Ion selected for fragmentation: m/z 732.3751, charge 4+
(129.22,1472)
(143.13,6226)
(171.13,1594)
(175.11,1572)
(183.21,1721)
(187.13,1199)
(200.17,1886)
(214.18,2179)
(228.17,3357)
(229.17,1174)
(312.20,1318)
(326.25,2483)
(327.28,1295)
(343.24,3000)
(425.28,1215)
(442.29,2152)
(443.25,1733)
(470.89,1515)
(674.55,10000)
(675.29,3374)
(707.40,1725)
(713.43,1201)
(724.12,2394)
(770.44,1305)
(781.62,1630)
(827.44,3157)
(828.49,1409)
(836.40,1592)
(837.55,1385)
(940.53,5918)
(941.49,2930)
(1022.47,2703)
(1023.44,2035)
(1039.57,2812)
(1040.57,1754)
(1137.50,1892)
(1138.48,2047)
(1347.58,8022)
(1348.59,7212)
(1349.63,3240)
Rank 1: GIDAEKVNLVVNLDVPLDWETYMHR
Match probability: 0.99
PTMs: none | Monoisotopic mass: 2925.4695 Da | Error: +0.6 ppm | Matched intensity: 69% | Bonds covered: 14 of 24 | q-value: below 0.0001 | Species: Homo sapiens | Observed mass: 2925.471 Da
Marked peaks: y1 (175.11), y2 (312.20), y3 (443.25), y5 (707.40), y6 (836.40), y7 (1022.47), y8 (1137.50), y10 (1347.58), y11++ (724.12), b2 (171.13), b7 (713.43), b8 (827.44), b9 (940.53), b9++ (470.89), b10 (1039.57), y3-H2O (425.28), a2 (143.13), y10++ or b13-H2O++ (674.55), y12++ or b15-H2O++ (781.62), b8 iso1 (828.49), b9 iso1 (941.49), y7 iso1 (1023.44), b10 iso1 (1040.57), y10 iso1 (1348.59)

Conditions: Taxon: Homo sapiens. Experimental condition: strain: HEK; material: cell lysate; extract: GFP-Trap immunoprecipitation, on-bead trypsin/LysC digest; time: 2 days after transfection. Enzyme used for proteolysis: trypsin. The measurements used Orbitrap Fusion as the mass spectrometer and HCD for fragmentation. Fragment m/z values are accurate only to about 0.5.